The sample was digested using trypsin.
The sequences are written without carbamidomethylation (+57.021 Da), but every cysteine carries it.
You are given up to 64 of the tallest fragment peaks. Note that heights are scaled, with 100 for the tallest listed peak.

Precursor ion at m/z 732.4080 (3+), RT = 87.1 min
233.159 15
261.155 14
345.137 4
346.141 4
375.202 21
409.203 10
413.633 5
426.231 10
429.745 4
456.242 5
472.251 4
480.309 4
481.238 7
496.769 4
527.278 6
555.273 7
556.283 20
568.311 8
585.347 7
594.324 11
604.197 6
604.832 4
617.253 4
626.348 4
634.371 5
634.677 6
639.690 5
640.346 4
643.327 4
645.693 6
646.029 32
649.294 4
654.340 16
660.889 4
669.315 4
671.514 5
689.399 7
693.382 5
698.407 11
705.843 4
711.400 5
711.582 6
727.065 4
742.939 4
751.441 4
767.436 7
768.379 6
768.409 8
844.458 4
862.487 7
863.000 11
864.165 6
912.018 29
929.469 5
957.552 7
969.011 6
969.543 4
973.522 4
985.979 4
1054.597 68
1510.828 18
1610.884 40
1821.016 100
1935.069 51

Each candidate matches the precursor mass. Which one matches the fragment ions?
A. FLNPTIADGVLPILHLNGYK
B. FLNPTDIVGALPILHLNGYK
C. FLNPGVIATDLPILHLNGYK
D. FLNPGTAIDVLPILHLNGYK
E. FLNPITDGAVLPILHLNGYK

Final answer: E, FLNPITDGAVLPILHLNGYK.

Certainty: very strong, 99%
Ion assignments: 261.155 b2; 345.137 int(TDGA); 375.202 b3; 426.231 int(NPIT); 472.251 b4; 481.238 y4; 555.273 int(PITDGA); 568.311 b5-NH3; 585.347 b5; 594.324 y5; 645.693 y18^3; 660.889 y12-NH3^2; 689.399 y13-NH3^2; 844.458 y7; 862.487 y16^2; 929.469 b9; 957.552 y8; 1054.597 y9; 1610.884 y15; 1821.016 y17; 1935.069 y18